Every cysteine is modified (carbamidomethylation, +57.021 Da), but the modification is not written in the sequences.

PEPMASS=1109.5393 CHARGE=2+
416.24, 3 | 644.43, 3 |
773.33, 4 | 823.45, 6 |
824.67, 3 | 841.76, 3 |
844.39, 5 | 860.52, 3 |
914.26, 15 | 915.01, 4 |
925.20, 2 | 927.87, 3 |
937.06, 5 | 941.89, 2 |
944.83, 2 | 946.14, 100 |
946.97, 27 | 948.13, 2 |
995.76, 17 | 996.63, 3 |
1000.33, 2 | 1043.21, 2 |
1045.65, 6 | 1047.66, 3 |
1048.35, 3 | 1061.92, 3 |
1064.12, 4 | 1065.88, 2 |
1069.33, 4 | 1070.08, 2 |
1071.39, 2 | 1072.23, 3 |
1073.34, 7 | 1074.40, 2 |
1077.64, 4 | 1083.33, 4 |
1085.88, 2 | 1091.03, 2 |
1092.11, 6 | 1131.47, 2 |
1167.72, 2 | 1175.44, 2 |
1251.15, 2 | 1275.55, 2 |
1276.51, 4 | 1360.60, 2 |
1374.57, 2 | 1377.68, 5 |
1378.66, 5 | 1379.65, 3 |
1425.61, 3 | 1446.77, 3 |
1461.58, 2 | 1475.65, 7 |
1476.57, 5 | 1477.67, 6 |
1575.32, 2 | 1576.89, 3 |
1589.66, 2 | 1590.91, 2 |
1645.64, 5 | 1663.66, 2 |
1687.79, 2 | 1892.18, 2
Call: EVVPGM[Oxidation]IVTGM[Oxidation]EVAEIDGSPR
Confidence: 98%
Modified residues: oxidation on M6 and oxidation on M11
Formula: C93H156N24O34S2
Monoisotopic mass: 2217.0657 Da
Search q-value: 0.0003
Protein: Thiamine thiazole synthase, chloroplastic (THI1, A0A8T2R0D7)
Position in protein: 288-308
Taxon: Ceratopteris richardii
Identified fragments:
m/z 416.24: y4
m/z 644.43: y6 +ID
m/z 773.33: y7 +E
m/z 844.39: y8 +A
m/z 1276.51: y12
m/z 1377.68: y13 +T
m/z 1589.66: y15 +IV
m/z 946.14: y18^2 +PGM[Oxidation]
m/z 995.76: y19^2 +V
m/z 1275.55: b12
m/z 1374.57: b13 +V
m/z 1687.79: b16 +AEI
m/z 1360.60: y13-NH3
m/z 823.45: b8-H2O
m/z 914.26: a9
m/z 1378.66: y13 13C

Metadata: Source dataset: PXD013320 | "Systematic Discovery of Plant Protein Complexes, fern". In terms of species, the sample is from Ceratopteris richardii. Conditions of this sample: run type: fraction series; material: frond extract; extract: native extract, size exclusion chromatography. Digestion: trypsin. Acquired on Orbitrap Fusion. Expect fragment mass errors of up to 0.5 m/z.